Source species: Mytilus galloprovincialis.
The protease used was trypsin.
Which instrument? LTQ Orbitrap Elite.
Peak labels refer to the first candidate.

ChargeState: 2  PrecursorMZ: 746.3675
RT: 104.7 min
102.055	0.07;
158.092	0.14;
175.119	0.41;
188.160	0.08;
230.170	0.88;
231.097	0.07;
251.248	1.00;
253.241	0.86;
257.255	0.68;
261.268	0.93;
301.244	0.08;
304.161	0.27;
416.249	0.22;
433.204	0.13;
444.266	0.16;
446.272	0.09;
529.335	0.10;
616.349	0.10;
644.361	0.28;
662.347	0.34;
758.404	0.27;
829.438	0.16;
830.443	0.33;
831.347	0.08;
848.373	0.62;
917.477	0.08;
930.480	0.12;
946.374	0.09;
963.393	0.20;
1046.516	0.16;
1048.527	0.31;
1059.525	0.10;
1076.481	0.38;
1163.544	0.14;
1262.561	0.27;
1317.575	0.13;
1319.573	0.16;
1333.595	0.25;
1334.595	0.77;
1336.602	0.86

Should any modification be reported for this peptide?
Reportable modification: yes; a TMT 6/10/11-plex tag on the N-terminus.

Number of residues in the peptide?
Length: 10 residues.

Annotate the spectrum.
175.12 y1 +R | 304.16 y2 +E | 433.20 y3 +E | 848.37 y7 | 963.39 y8 +D | 1076.48 y9 +L | 416.25 b1 +[TMT6plex]-W | 529.34 b2 +L | 644.36 b3 +D | 758.40 b4 +N | 829.44 b5 +A | 930.48 b6 +T | 1059.53 b7 +E | 158.09 y1-NH3 | 831.35 y7-NH3 | 946.37 y8-NH3 | 102.06 imm. E | 230.17 tag ion

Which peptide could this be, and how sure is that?
  [TMT6plex]-WLDNATEEER - 99%
Probable co-eluting peptide: [TMT6plex]-VDATVDSELASR [z=2] - 444.27 b2 | 446.27 y4 | 616.35 b4 | 662.35 y6 | 830.44 b6 | 917.48 b7 | 1046.52 b8 | 1048.53 y10 | 1163.54 y11